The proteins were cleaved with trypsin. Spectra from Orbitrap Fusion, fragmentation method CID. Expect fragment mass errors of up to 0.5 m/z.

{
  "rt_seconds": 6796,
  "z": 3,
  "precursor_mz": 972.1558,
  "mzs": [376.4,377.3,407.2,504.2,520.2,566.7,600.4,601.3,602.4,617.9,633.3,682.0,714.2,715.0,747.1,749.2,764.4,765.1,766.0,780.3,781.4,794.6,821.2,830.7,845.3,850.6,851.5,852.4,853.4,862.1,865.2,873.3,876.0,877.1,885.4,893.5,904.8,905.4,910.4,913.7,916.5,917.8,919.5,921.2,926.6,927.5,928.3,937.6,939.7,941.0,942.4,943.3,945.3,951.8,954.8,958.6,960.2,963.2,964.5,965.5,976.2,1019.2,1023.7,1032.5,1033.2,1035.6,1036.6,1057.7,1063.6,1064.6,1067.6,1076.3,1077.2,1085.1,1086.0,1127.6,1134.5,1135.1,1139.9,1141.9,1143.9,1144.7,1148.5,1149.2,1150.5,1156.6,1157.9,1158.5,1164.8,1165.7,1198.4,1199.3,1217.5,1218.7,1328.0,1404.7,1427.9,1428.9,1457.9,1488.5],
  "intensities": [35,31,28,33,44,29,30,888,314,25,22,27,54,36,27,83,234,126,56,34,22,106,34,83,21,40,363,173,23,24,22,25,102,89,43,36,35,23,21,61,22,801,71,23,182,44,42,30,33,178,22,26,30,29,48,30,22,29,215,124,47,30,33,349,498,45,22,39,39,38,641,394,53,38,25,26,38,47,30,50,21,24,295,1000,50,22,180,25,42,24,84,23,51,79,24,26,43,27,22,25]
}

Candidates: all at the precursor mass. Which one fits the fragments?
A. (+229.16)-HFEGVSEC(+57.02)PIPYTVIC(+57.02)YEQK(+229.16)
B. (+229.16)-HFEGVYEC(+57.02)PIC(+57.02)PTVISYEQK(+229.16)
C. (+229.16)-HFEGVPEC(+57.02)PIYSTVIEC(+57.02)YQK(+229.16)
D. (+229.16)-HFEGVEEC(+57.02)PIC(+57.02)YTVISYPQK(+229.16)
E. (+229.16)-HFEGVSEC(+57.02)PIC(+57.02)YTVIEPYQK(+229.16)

Candidate D, (+229.16)-HFEGVEEC(+57.02)PIC(+57.02)YTVISYPQK(+229.16). Totals of matched b and y ions: 5 for A, 6 for B, 5 for C, 21 for D and 8 for E.

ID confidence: near certain
Assignments: 504.2 = y2, 601.3 = y3, 602.4 = y3 M+1, 764.4 = y4, 794.6 = b11++, 851.5 = y5, 852.4 = y5 M+1, 876.0 = b12++, 910.4 = b6-H2O, 926.6 = b13++, 964.5 = y6, 965.5 = y6 M+1, 1032.5 = b15++, 1063.6 = y7, 1076.3 = b16++, 1148.5 = b17-H2O++, 1157.9 = b17++, 1164.8 = y8, 1165.7 = y8 M+1, 1217.5 = b8